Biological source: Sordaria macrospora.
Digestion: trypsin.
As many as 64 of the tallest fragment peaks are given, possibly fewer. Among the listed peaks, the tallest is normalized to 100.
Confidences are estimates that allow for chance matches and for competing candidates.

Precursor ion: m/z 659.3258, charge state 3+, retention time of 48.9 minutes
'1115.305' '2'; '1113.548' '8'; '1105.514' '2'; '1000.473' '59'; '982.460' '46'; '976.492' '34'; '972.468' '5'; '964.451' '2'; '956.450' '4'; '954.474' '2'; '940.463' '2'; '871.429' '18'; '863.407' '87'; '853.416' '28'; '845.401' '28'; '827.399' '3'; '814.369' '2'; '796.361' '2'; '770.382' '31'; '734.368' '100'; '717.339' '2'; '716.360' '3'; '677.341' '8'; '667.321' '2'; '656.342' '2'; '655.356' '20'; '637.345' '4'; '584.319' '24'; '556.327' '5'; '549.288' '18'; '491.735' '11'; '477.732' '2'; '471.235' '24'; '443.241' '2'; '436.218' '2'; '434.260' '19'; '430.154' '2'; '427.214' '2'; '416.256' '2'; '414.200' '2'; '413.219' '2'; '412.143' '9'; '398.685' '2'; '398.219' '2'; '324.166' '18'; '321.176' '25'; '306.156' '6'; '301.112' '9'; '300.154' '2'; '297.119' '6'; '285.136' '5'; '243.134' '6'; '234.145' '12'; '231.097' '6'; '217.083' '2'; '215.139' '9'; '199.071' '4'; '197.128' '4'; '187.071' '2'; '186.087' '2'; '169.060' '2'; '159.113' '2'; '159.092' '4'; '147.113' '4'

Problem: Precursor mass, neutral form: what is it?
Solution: It comes to 1974.956 Da, via (m/z − 1.00728) × 3.

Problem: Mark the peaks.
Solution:
147.11 y1
234.15 y2
321.18 y3
434.26 y4
549.29 y5
677.34 y6
734.37 y7
863.41 y8
976.49 y9
324.17 b3
471.24 b4
584.32 b5
655.36 b6
770.38 b7
871.43 b8
436.22 b8++
1000.47 b9
1113.55 b10
716.36 y7-H2O
717.34 y7-NH3
845.40 y8-H2O
306.16 b3-H2O
637.35 b6-H2O
853.42 b8-H2O
427.21 b8-H2O++
982.46 b9-H2O
491.74 b9-H2O++
159.11 a2
443.24 a4
556.33 a5
186.09 int GQ
187.07 int AD
199.07 int DT-H2O
215.14 int EI-CO
217.08 int DT
231.10 int TE
243.13 int EI
285.14 int HF
300.15 int LAD
301.11 int GQD
398.22 int HFL
414.20 int GQDL
430.15 int EGQD

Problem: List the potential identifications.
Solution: SVHFLADTEIEGQDLSSK [secure, 99%]

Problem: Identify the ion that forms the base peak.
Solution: Peak m/z 734.368 -> y7: the last 7 residues (GQDLSSK), charge 1+.